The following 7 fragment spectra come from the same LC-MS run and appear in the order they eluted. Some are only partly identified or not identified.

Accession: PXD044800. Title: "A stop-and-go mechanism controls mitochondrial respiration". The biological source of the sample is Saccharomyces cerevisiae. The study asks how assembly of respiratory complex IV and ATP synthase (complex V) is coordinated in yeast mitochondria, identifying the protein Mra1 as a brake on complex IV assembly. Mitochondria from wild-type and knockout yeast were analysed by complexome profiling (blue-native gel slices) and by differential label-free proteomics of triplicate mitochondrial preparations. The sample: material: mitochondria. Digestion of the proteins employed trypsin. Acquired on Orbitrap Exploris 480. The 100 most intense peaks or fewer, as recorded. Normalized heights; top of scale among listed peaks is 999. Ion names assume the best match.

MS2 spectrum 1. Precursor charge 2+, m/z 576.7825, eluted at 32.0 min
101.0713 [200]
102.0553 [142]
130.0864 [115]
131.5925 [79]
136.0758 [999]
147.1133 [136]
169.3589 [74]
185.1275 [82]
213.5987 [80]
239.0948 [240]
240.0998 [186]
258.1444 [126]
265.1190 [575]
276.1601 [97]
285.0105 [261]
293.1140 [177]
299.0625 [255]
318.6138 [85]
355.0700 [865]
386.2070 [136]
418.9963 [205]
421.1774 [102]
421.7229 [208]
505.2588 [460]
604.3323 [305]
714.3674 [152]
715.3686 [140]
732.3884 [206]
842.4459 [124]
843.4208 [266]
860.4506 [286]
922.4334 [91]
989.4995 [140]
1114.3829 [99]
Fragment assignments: 147.1133 (y1 +K) | 276.1601 (y2 +Q[Deamidated]) | 505.2588 (y4 +TQ) | 604.3323 (y5 +V) | 732.3884 (y6 +Q) | 860.4506 (y7 +Q) | 989.4995 (y8 +E) | 293.1140 (b2 +YE) | 421.1774 (b3 +Q) | 130.0864 (y1-17) | 258.1444 (y2-18) | 386.2070 (y3-18) | 714.3674 (y6-18) | 842.4459 (y7-18) | 843.4208 (y7-17) | 421.7229 (y7-18^2) | 265.1190 (a2) | 101.0713 (Q immonium) | 102.0553 (E immonium) | 136.0758 (Y immonium) | 715.3686 (y6-18 13C)
Sequences that fit: {"YEQQVTQQ[Deamidated]K": "85%", "YEQQVTQ[Deamidated]QK": "10%"}
Mass error: +4.0 ppm; Bond coverage: 7 of 8

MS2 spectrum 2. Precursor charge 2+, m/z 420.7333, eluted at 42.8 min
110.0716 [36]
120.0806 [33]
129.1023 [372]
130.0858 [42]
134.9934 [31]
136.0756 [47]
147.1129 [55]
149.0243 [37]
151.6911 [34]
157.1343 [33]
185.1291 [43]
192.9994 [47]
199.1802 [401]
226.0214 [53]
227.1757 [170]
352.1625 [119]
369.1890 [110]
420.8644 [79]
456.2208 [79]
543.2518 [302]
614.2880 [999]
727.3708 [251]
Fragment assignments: 147.1129 (y1 +K) | 543.2518 (y4 +E[Cation:K]KT) | 614.2880 (y5 +A) | 727.3708 (y6 +I) | 227.1757 (b2 +II) | 129.1023 (y1-18) | 130.0858 (y1-17) | 199.1802 (a2) | 157.1343 (internal IA-28) | 185.1291 (internal IA)
Sequences that fit: {"IIAEKTK and a potassium ion in place of a proton (+37.956 Da), position not fixed by the fragments": "90%"}

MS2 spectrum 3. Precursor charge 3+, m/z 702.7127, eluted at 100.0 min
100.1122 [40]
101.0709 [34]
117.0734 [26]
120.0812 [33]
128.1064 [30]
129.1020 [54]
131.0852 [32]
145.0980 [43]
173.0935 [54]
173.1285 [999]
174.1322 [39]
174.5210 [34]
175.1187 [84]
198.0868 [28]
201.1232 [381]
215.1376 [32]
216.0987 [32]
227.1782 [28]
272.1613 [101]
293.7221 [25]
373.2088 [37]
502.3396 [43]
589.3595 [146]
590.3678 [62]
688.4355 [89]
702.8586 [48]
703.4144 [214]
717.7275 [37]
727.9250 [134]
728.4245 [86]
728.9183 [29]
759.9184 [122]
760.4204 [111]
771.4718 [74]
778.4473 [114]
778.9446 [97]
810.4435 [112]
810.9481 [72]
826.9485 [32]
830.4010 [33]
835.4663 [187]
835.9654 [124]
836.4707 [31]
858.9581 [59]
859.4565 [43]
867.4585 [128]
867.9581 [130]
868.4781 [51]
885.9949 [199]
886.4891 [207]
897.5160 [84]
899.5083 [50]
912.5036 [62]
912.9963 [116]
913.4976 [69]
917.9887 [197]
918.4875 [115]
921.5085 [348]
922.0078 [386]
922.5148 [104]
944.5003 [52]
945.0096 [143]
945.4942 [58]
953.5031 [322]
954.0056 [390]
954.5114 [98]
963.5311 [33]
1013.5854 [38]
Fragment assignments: 175.1187 (y1 +R) | 502.3396 (y4 +LTL) | 688.4355 (y6 +VS) | 759.9184 (y13^2) | 810.4435 (y14^2 +T) | 867.4585 (y15^2 +N) | 917.9887 (y16^2 +T) | 953.5031 (y17^2 +A) | 201.1232 (b2 +SI) | 272.1613 (b3 +A) | 373.2088 (b4 +T) | 858.9581 (y15-17^2) | 944.5003 (y17-18^2) | 173.1285 (a2) | 145.0980 (internal AT-28) | 173.0935 (internal AT) | 198.0868 (internal TN-18) | 215.1376 (internal LT) | 216.0987 (internal TN) | 101.0709 (Q immonium) | 174.1322 (a2 13C) | 760.4204 (y13^2 13C) | 810.9481 (y14^2 13C) | 859.4565 (y15-17^2 13C) | 867.9581 (y15^2 13C) | 918.4875 (y16^2 13C) | 954.0056 (y17^2 13C) | 954.5114 (y17^2 13C2)
Sequences that fit: {"SIATNTGTK[Carbamidomethyl]DLQMVSLTLR": "45%", "SIATNTGTKDLQM[Carbamidomethyl]VSLTLR": "20%", "anything else": "35%"}

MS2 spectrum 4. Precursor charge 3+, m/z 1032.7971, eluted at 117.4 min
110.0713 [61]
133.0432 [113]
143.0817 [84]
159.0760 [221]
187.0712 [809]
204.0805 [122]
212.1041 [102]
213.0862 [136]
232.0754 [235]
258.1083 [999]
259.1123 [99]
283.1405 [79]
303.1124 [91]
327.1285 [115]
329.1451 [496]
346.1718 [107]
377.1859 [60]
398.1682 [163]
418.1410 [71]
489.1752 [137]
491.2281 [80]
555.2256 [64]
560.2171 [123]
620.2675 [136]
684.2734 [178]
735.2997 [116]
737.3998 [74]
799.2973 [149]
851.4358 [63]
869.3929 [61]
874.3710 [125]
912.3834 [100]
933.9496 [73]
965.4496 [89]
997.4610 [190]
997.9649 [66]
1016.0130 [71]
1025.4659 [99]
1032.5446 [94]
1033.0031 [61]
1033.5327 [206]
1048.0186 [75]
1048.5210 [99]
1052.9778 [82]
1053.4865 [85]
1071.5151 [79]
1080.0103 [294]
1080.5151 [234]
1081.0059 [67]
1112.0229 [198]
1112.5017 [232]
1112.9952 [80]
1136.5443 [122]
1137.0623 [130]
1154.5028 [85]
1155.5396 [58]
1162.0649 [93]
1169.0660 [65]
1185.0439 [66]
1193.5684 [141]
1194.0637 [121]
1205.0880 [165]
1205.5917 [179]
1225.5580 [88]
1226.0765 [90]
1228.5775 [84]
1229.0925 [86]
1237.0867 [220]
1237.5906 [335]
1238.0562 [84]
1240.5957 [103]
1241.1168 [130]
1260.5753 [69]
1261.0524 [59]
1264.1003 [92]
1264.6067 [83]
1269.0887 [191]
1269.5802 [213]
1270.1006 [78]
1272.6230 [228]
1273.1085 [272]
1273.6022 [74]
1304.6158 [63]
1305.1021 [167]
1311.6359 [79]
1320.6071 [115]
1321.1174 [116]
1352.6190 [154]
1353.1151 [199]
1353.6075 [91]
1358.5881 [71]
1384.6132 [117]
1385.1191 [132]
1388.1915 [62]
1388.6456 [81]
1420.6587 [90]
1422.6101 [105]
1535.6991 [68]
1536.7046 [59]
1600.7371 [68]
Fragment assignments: 555.2256 (y4) | 684.2734 (y5 +E) | 799.2973 (y6 +D) | 912.3834 (y7 +L) | 1025.4659 (y8 +L) | 1154.5028 (y9 +E) | 997.4610 (y17^2) | 1112.0229 (y19^2 +TQ) | 1225.5580 (y21^2 +NL) | 1269.0887 (y22^2 +S) | 1304.6158 (y23^2 +A) | 1384.6132 (y24^2 +C[Carbamidomethyl]) | 187.0712 (b2 +DA) | 258.1083 (b3 +A) | 329.1451 (b4 +A) | 489.1752 (b5 +C[Carbamidomethyl]) | 560.2171 (b6 +A) | 874.3710 (b9 +SNL) | 735.2997 (y12-17^2) | 1535.6991 (y13-64) | 965.4496 (y17-64^2) | 1052.9778 (y18-17^2) | 1080.0103 (y19-64^2) | 1193.5684 (y21-64^2) | 1237.0867 (y22-64^2) | 1260.5753 (y22-17^2) | 1352.6190 (y24-64^2) | 159.0760 (a2) | 143.0817 (internal AA) | 204.0805 (internal AC[Carbamidomethyl]-28) | 232.0754 (internal AC[Carbamidomethyl]) | 303.1124 (internal AAC[Carbamidomethyl]) | 110.0713 (H immonium) | 133.0432 (C(cam) immonium) | 259.1123 (b3 13C) | 997.9649 (y17^2 13C) | 1053.4865 (y18-17^2 13C) | 1080.5151 (y19-64^2 13C) | 1194.0637 (y21-64^2 13C) | 1237.5906 (y22-64^2 13C) | 1269.5802 (y22^2 13C) | 1353.1151 (y24-64^2 13C) | 1353.6075 (y24-64^2 13C2) | 1385.1191 (y24^2 13C) | 1536.7046 (y13-64 13C)
Sequences that fit: {"DAAAC[Carbamidomethyl]ASNLTQSGIHLNAM[Oxidation]ELLDENM[Dioxidation]MK": "45%", "DAAAC[Carbamidomethyl]ASNLTQSGIHLNAM[Oxidation]ELLDENMM[Dioxidation]K": "45%"}

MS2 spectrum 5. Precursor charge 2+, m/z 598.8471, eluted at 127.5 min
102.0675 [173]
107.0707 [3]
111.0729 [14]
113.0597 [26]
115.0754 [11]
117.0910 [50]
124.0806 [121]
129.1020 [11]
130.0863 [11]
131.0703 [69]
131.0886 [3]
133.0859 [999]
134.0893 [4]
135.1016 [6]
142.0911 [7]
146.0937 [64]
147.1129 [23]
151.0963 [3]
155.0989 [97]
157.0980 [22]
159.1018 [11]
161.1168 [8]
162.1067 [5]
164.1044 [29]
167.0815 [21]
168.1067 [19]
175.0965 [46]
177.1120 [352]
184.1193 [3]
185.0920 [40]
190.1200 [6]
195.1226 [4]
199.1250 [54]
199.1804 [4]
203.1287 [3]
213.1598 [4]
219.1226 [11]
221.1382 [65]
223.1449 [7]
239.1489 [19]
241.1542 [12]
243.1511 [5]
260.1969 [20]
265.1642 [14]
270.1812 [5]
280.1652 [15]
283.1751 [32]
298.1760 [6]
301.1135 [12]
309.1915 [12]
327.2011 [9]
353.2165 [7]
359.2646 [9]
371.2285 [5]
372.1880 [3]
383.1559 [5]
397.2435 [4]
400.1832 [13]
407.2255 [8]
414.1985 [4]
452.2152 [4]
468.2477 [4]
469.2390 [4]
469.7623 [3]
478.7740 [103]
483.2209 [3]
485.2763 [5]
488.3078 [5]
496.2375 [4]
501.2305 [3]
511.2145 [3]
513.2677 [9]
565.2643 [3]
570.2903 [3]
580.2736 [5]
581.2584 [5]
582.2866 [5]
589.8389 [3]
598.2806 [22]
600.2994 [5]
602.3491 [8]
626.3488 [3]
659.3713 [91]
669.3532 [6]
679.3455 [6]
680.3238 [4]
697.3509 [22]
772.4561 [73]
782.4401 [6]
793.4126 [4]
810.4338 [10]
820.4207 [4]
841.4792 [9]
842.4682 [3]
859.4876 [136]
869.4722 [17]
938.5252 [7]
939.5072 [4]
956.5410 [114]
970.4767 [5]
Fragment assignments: 147.1129 (y1 +K) | 260.1969 (y2 +L) | 359.2646 (y3 +V) | 488.3078 (y4 +E) | 602.3491 (y5 +N) | 659.3713 (y6 +G) | 772.4561 (y7 +I) | 859.4876 (y8 +S) | 956.5410 (y9 +P) | 478.7740 (y9^2) | 241.1542 (b2 +[Formyl]-VL) | 129.1020 (y1-18) | 130.0863 (y1-17) | 841.4792 (y8-18) | 842.4682 (y8-17) | 938.5252 (y9-18) | 939.5072 (y9-17) | 223.1449 (b2-18) | 407.2255 (b4-18) | 820.4207 (b8-18) | 213.1598 (a2) | 589.8389 (precursor-18^2) | 131.0886 (y1-17 13C)
Sequences that fit: {"[Formyl]-VLPSIGNEVLK": "90%"}
Mass error: -1.3 ppm; Bond coverage: 9 of 10

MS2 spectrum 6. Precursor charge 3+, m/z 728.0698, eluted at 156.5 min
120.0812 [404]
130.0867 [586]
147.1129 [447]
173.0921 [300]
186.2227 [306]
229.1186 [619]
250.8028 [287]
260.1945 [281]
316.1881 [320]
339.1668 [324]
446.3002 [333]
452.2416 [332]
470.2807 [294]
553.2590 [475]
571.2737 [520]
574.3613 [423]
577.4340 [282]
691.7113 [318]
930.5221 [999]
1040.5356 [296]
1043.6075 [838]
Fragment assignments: 147.1129 (y1 +K) | 260.1945 (y2 +L) | 446.3002 (y4 +SV) | 574.3613 (y5 +Q) | 930.5221 (y8 +ENL) | 1043.6075 (y9 +L) | 571.2737 (b6) | 1040.5356 (b10) | 130.0867 (y1-17) | 553.2590 (b6-18) | 229.1186 (internal VE)
Sequences that fit: {"E[Methyl]AAE[Methyl]AAIQVEVLENLQSVLK": "35%", "anything else": "65%"}

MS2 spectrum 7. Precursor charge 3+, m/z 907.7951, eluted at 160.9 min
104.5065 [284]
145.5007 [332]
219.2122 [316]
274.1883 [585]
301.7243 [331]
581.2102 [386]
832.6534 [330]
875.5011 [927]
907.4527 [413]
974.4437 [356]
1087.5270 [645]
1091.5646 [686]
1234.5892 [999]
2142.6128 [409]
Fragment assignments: -
Sequences that fit: not identified